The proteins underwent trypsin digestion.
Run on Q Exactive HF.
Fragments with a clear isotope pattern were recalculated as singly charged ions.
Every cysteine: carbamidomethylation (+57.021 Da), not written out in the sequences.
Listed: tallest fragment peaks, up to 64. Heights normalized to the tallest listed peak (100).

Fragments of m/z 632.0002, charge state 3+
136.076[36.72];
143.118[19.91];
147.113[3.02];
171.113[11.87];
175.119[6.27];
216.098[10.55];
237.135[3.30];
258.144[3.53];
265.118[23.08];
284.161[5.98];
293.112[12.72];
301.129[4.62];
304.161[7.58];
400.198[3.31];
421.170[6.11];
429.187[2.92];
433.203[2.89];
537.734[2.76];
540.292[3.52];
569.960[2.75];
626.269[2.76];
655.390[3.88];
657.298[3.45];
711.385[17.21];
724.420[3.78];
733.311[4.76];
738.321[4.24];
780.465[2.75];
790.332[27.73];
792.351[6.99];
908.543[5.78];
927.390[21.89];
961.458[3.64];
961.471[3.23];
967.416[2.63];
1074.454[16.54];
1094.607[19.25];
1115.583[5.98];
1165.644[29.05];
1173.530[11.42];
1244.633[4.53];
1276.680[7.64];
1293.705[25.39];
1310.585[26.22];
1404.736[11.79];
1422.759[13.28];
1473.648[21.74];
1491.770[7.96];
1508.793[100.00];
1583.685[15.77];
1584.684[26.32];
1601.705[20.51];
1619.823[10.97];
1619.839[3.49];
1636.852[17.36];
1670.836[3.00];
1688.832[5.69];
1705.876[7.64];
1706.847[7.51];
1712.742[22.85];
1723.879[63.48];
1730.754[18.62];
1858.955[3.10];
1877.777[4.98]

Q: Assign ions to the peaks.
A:
ion	m/z
a2	143.118
b2	171.113
y1	175.119
SQ internal	216.098
b3	258.144
y13(2+)	711.385
y6	724.420
y8	908.543
y10	1094.607
y11	1165.644
y12-NH3	1276.680
y12	1293.705
y13-NH3	1404.736
y14-NH3	1491.770
y14	1508.793
y15-NH3	1619.823
y15	1636.852
y16-H2O	1705.876
y16-NH3	1706.847
y16	1723.879

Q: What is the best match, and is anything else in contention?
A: GLSQSQQAGEIAPAQRPR
Estimated probability: 99%

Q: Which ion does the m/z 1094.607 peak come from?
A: You are looking at y10 at m/z 1094.607, which corresponds to the last 10 residues (GEIAPAQRPR), charge 1+.

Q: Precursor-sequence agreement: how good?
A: The calculated m/z is 632.0012, so the error is -1.5 ppm.

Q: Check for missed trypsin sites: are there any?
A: Missed cleavages: none.